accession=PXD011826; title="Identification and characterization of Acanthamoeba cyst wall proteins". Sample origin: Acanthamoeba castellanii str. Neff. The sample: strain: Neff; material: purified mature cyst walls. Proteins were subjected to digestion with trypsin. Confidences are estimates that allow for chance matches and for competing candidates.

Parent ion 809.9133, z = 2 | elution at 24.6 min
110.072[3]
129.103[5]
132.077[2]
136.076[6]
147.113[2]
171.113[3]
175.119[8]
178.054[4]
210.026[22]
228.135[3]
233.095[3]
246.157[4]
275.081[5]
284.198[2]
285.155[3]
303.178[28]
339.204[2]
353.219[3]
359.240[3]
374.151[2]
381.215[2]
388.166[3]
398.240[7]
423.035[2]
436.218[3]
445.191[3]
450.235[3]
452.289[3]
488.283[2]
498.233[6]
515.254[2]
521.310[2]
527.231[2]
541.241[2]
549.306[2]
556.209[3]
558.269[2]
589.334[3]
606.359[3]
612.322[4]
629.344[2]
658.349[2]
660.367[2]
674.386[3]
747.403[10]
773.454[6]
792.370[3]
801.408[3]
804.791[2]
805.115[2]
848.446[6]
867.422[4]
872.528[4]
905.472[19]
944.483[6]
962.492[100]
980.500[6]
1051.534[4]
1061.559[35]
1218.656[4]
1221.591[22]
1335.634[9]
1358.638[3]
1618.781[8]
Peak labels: 175.12 y1 +R, 246.16 y2 +A, 359.24 y3 +I, 488.28 y4 +E, 589.33 y5 +T, 660.37 y6 +A, 747.40 y7 +S, 848.45 y8 +T, 905.47 y9 +G, 962.49 y10 +G, 1061.56 y11 +V, 1221.59 y12 +C[Carbamidomethyl], 1335.63 y13 +N, 171.11 b2 +LG, 284.20 b3 +L, 398.24 b4 +N, 558.27 b5 +C[Carbamidomethyl], 944.48 y10-H2O, 381.22 b4-NH3, 541.24 b5-NH3, 801.41 prec-NH3^2+, 228.14 LN internal, 275.08 NC[Carbamidomethyl] internal, 285.16 GLN internal, 374.15 NC[Carbamidomethyl]V internal, 388.17 LNC[Carbamidomethyl] internal
Candidate: LGLNC[Carbamidomethyl]VGGTSATEIAR (prob. 99%)
Modifications: carbamidomethylation on C5
Formula: C66H115N21O24S
Share of listed intensity explained: 61%
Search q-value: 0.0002
Source protein: Enoyl-[acyl-carrier-protein] reductase, mitochondrial (ACA1_070350, L8HDW9)
Species: Acanthamoeba castellanii
Order not shown by the fragments: L1-G2